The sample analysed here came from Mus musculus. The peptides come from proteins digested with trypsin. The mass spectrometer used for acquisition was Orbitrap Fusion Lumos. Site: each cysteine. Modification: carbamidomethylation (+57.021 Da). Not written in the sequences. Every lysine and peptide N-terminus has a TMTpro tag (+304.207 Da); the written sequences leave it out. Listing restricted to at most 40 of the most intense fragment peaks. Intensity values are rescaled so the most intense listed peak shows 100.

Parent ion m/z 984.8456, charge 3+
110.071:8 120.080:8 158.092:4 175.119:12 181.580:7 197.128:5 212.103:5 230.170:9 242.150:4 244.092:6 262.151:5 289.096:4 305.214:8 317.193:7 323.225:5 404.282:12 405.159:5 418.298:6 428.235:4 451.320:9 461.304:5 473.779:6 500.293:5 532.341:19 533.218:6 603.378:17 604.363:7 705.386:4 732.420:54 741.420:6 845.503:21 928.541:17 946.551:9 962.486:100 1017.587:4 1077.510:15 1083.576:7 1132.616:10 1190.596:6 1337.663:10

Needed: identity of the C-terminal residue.
Arginine, i.e. R.

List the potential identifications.
VGAAELTADQNLQFIDPFCQIAAR - firm

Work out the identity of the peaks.
* 962.486 = y8
* 732.420 = b5
* 845.503 = b6
* 532.341 = b3
* 603.378 = b4
* 928.541 = b7-H2O
* 1077.510 = y9
* 175.119 = y1
* 404.282 = b1
* 1132.616 = b9
* 1337.663 = y11
* 946.551 = b7
* 305.214 = intact tag
* 120.080 = immonium F
* 317.193 = y3
* 533.218 = internal-PFCQ
* 1190.596 = y10
* 244.092 = internal-DQ
* 461.304 = b2
* 405.159 = internal-PFC
* 1017.587 = b8
* 242.150 = internal-LQ
* 158.092 = y1-NH3
* 289.096 = internal-CQ

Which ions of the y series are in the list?
y1, y3, y8, y9, y10 and y11.

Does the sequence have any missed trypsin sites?
None were missed.